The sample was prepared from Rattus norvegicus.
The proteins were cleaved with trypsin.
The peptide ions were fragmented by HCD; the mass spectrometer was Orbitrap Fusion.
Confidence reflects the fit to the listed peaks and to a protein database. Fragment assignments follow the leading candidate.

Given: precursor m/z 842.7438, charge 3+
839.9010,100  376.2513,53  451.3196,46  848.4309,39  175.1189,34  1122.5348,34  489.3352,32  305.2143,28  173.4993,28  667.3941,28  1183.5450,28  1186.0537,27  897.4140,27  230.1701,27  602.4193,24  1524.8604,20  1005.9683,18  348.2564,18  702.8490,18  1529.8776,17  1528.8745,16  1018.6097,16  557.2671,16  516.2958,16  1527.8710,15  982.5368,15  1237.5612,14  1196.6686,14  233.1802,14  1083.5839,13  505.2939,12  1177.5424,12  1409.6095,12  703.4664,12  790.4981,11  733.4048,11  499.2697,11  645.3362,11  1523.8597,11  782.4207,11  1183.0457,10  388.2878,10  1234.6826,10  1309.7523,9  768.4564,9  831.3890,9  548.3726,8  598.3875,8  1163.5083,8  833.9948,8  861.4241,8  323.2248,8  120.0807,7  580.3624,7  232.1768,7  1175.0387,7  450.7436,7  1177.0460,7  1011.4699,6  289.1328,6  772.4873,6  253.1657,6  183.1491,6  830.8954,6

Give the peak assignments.
y1 = 175.1189, y4 = 516.2958, y8 = 861.4241, y10 = 1122.5348, y11 = 1237.5612, y13 = 1409.6095, y15++ = 839.9010, y16++ = 897.4140, y18++ = 1011.4699, b1 = 376.2513, b2 = 505.2939, b4 = 733.4048, b5 = 848.4309, b9++ = 645.3362, b10++ = 702.8490, b16++ = 1005.9683, y2-NH3 = 289.1328, y4-NH3 = 499.2697, y15-H2O++ = 830.8954, y15-NH3++ = 831.3890, a1 = 348.2564, immonium F = 120.0807, tag ion = 305.2143

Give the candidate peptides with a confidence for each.
(+304.21)-AELDDLRGDDFNGSSNPLMR - very strong, 99%